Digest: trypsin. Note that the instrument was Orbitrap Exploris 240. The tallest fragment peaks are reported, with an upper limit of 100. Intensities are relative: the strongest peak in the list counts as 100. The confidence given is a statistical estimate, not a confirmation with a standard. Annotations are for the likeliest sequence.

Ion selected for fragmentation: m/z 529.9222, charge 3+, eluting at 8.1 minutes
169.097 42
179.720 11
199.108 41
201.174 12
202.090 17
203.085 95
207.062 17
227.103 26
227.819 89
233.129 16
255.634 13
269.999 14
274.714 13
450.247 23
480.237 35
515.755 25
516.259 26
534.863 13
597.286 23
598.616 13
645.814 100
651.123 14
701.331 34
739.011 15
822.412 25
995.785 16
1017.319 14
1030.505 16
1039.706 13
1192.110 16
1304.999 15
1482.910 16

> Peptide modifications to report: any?
No modifications to list.

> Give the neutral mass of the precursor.
With 1.00728 as the proton mass, (m/z − 1.00728) × 3 = 1586.745 Da.

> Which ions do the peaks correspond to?
450.25	y4+
822.41	y7+
480.24	y8++
1030.51	y9+
515.76	y9++
597.29	y10++
645.81	y11++
169.10	b2+
701.33	y12-H2O++
516.26	y9++ iso1

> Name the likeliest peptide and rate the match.
APEPYAHDEKAFGR, 0.99